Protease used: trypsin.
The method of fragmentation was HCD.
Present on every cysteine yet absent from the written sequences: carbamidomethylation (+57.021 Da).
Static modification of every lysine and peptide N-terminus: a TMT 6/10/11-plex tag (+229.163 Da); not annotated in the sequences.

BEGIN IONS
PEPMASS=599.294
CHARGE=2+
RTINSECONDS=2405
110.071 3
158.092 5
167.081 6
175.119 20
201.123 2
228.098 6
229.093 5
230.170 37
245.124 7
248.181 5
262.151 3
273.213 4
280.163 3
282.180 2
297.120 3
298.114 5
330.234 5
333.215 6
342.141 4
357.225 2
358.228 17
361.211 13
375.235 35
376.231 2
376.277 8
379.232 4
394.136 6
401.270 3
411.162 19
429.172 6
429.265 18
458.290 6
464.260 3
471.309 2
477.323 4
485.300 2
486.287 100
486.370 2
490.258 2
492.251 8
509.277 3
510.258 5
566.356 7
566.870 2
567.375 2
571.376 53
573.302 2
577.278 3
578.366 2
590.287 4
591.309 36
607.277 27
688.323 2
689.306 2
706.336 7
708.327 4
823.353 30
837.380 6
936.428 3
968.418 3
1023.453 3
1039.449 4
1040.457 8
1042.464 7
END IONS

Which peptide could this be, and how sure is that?
MMN[+0.9840]TDLSR
Match probability: 99%

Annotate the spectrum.
230.170 [intact tag]; 591.309 [y_5]; 375.235 [y_3]; 823.353 [b_5]; 607.277 [b_3]; 175.119 [y_1]; 361.211 [b_1]; 492.251 [b_2]; 245.124 [y_2-NH3]; 706.336 [y_6]; 837.380 [y_7]; 333.215 [a_1]; 158.092 [y_1-NH3]; 590.287 [precursor-H2O++]; 708.327 [b_4]; 936.428 [b_6]; 262.151 [y_2]; 464.260 [a_2]; 357.225 [y_3-H2O]; 688.323 [y_6-H2O]; 490.258 [y_4]; 689.306 [y_6-NH3]; 573.302 [y_5-H2O]

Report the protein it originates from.
Large ribosomal subunit protein uL4 (Rpl4, Q9D8E6, Mus musculus), residues 284 to 291.